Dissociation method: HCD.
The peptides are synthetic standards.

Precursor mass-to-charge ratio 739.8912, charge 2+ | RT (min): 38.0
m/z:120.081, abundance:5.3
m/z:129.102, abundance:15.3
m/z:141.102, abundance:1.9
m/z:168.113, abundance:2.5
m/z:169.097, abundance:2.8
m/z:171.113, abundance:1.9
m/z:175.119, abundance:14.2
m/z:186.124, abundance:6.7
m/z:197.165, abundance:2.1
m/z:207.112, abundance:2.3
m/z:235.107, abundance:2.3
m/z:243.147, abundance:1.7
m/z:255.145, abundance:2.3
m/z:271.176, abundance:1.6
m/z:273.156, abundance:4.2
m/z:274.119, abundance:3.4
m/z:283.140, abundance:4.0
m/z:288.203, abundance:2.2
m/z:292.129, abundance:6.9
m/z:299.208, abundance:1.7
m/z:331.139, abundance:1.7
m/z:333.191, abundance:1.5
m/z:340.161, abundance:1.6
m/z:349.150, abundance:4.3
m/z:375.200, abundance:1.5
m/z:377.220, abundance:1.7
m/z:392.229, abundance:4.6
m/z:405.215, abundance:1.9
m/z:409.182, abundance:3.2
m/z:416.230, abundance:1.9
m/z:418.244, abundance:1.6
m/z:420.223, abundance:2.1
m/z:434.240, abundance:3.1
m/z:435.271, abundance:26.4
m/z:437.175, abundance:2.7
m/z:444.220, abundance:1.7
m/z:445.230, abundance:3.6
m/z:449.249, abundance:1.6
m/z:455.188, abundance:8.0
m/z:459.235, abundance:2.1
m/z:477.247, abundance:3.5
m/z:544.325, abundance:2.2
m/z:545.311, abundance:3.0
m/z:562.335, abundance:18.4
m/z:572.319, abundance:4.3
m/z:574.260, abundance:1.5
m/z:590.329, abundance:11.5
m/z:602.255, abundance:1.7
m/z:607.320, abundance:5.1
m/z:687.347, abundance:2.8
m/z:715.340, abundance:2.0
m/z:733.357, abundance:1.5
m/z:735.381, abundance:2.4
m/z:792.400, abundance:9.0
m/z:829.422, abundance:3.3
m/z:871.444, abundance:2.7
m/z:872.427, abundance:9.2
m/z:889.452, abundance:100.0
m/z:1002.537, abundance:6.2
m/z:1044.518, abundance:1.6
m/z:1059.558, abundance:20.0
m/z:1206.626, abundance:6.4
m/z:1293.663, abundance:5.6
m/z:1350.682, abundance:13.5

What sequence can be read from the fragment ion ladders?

In neutral form, the 2+ precursor at m/z 739.8912 has a mass of 1477.768 Da.

y series, C-terminal residue first, counted from water plus a proton (19.018):
y1 175.119: +156.101 = R
y2 288.203: +113.084 = L/I
y3 435.271: +147.068 = F
y5 607.320: +172.049 = a gap (could be D + G, in either order)
y6 735.381: +128.061 = Q
y7 792.400: +57.019 = G
y8 889.452: +97.052 = P
y9 1002.537: +113.085 = L/I
y10 1059.558: +57.021 = G
y11 1206.626: +147.068 = F
y12 1293.663: +87.037 = S
y13 1350.682: +57.019 = G
Gap between the last y ion and the whole peptide (MH+): 128.09 = K

b-ion series, N-terminus onward, starting at 1.007 (a proton):
b2 186.124: +185.117 = a gap (could be G + K, in either order)
b3 273.156: +87.032 = S
b4 420.223: +147.067 = F
b5 477.247: +57.024 = G
b6 590.329: +113.082 = L/I
b(n) 1044.518: +454.189 = an unassigned stretch
End of the b ladder to MH+ - H2O: 416.25 = an unassigned stretch

That gives KGSFGLPGQ(172.049 Da)FLR; these steps do not settle the rest. Leu and Ile weigh the same, so both are written L.

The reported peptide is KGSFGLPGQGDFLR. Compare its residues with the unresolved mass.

The gap of 172.049 is GD, calculated 172.048.
Its calculated mass is 1477.768 Da, and the precursor gives 1477.768.

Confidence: 0.99
Peak labels: F immonium (120.081); b2-H2O (168.113); b2-NH3 (169.097); internal GL (171.113); y1 (175.119); b2 (186.124); internal SF-CO (207.112); internal SF (235.107); b3-H2O (255.145); y2-NH3 (271.176); b3 (273.156); internal GSF-H2O (274.119); internal PGQ (283.140); y2 (288.203); internal GSF (292.129); internal PGQG (340.161); internal GSFG (349.150); a4 (392.229); internal SFGL (405.215); y3-NH3 (418.244); b4 (420.223); y3 (435.271); y8++ (445.230); a5 (449.249); internal PGQGD (455.188); b5-H2O (459.235); b5 (477.247); a6 (562.335); b6-H2O (572.319); b6 (590.329); internal PGQGDF (602.255); y5 (607.320); y6 (735.381); y7 (792.400); y8-H2O (871.444); y8-NH3 (872.427); y8 (889.452); y9 (1002.537); b11 (1044.518); y10 (1059.558); y11 (1206.626); y12 (1293.663); y13 (1350.682)